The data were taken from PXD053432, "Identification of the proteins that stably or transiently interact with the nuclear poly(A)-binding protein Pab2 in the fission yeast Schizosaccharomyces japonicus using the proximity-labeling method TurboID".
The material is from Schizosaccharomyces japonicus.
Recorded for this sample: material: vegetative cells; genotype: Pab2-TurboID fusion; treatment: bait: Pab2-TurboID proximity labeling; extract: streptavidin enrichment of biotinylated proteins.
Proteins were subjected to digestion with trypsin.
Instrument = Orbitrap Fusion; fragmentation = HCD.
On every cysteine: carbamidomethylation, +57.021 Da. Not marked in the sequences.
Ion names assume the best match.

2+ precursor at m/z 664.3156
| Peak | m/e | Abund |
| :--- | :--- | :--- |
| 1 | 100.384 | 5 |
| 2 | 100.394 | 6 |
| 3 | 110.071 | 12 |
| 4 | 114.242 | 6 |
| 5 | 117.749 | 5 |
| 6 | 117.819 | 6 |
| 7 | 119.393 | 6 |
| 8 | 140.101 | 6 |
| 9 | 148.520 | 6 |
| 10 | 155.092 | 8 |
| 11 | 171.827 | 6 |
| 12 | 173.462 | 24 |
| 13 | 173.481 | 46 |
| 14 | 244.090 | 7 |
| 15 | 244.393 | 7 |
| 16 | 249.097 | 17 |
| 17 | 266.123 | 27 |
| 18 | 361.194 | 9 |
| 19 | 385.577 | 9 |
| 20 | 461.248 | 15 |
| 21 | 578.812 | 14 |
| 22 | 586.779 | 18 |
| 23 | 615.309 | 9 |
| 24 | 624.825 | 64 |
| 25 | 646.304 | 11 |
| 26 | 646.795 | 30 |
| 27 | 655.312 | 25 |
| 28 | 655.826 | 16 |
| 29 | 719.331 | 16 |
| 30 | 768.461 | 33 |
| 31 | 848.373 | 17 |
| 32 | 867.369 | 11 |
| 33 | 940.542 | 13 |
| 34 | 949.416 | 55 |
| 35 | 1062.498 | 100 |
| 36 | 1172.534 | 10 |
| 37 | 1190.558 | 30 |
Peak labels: 110.071 -> imm(H); 249.097 -> b2-NH3; 266.123 -> b2; 361.194 -> b3-H2O; 461.248 -> y4; 586.779 -> y10-H2O²⁺; 655.312 -> p-H2O²⁺; 719.331 -> y6; 848.373 -> y7; 867.369 -> b7; 949.416 -> y8; 1062.498 -> y9; 1172.534 -> y10-H2O; 1190.558 -> y10
First choice: HQLTEEEASQR, 99%
PTMs: none
Calculated mass: 1326.6164 Da
Explained intensity: 51%
Cleavages seen: 6 of 10
Source protein: Translation initiation factor eIF4G (tif471, B6JZC5)
Stretches of unproven order: A8-R11